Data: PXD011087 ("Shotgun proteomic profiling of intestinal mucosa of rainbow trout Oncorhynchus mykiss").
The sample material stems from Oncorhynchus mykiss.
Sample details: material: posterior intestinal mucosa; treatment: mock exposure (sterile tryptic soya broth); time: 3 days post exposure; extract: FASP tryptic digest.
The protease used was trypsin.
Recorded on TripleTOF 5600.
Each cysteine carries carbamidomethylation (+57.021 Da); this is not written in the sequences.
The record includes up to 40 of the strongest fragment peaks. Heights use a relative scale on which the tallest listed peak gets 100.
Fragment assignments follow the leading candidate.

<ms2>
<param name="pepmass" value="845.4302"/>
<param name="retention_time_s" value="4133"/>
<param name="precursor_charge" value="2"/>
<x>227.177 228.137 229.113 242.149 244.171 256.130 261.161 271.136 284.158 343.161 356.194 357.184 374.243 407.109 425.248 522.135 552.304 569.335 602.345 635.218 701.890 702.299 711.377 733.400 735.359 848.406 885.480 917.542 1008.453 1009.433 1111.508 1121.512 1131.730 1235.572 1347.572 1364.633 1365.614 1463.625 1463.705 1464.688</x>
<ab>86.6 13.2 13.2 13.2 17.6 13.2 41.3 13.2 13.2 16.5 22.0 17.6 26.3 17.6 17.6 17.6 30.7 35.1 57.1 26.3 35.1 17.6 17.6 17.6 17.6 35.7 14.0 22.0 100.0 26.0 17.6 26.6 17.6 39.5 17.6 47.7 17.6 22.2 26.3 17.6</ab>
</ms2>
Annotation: 227.177 (b2), 228.137 (internal NL), 261.161 (y2), 343.161 (internal VEN), 374.243 (y3), 407.109 (internal CDM), 522.135 (internal CDMD), 552.304 (b5-17), 569.335 (b5), 602.345 (y5), 733.400 (y6), 848.406 (y7), 1008.453 (y8), 1121.512 (y9), 1235.572 (y10), 1347.572 (y11-17), 1364.633 (y11), 1463.705 (y12)
Leading candidate: ILVENLCDMDLINK
Confidence in the match: very high
Mods: only the fixed ones | Formula: C72H124N18O24S2 | Theoretical neutral mass: 1688.8477 Da | Intensity explained: 61% | Residues the ladder does not order: D10-L11, N13-K14